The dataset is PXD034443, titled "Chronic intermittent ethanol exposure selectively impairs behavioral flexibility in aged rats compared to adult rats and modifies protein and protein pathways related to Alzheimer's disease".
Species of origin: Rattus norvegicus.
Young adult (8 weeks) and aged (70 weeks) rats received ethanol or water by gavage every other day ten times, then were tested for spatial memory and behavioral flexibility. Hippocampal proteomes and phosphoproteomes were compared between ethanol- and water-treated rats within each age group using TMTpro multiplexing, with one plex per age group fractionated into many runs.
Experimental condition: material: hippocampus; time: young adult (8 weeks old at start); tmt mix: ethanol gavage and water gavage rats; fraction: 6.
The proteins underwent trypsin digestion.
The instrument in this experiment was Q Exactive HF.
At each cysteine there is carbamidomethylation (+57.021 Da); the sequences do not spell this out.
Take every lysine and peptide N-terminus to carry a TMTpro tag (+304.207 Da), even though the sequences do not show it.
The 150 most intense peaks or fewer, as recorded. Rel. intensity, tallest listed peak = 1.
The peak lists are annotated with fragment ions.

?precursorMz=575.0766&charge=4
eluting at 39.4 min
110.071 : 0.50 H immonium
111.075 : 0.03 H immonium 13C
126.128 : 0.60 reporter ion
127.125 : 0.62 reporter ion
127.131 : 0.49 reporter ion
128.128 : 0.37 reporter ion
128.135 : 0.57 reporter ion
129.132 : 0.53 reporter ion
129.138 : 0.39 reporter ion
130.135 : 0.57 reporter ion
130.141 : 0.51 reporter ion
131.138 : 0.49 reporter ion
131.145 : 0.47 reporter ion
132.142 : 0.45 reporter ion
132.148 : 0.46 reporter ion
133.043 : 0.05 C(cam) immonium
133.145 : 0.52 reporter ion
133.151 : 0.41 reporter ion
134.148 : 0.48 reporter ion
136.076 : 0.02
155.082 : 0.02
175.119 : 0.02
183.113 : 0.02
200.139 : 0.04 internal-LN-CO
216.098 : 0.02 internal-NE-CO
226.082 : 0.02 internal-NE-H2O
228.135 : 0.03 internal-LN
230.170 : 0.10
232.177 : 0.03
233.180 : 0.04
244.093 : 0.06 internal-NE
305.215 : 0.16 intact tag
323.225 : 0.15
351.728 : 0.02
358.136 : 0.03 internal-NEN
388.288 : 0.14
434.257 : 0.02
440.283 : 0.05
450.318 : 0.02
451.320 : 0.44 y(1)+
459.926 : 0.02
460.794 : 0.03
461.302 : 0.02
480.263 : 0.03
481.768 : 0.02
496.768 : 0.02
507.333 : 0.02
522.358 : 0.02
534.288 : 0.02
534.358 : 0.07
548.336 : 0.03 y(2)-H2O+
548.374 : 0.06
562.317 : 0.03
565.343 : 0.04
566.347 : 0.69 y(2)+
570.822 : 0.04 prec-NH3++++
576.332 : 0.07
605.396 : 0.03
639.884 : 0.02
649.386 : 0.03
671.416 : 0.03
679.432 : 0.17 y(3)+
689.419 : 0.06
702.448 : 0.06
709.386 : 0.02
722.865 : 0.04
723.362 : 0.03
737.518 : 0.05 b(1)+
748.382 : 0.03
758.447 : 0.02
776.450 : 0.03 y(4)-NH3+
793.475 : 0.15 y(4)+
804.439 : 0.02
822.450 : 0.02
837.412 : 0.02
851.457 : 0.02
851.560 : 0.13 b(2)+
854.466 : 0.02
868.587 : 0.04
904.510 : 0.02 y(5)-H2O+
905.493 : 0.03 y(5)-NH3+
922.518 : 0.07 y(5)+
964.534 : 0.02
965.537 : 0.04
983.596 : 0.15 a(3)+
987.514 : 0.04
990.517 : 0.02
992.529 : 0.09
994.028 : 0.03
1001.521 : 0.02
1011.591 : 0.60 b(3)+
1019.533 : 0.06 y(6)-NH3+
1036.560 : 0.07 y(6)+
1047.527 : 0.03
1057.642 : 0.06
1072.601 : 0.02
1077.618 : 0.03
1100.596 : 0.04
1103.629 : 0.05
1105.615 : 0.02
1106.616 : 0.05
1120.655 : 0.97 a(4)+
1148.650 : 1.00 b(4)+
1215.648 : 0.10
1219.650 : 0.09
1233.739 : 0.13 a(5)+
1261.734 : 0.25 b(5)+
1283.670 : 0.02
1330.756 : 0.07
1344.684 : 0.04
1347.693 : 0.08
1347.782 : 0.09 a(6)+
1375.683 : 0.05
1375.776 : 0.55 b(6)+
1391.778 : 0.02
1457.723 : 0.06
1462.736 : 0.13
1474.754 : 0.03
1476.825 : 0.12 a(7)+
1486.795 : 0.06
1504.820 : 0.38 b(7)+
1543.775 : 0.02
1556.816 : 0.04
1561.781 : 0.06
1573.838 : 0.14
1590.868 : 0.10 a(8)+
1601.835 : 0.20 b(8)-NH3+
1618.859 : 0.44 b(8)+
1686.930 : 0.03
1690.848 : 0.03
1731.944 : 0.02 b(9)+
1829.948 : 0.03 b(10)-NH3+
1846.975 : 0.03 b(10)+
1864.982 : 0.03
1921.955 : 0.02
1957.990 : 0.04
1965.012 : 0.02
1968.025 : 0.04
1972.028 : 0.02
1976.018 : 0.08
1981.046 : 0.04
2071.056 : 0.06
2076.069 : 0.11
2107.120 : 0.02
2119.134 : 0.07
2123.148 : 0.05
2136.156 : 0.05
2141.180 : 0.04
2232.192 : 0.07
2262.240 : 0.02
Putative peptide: KNCHLNENIDK - very high, 99%
PTMs: only the fixed ones | Calculated monoisotopic mass: 2296.2779 Da | Bond coverage: 10 of 10 | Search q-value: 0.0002 | From protein: Isopentenyl-diphosphate Delta-isomerase 1 (Idi1, O35760) | Taxon: Rattus norvegicus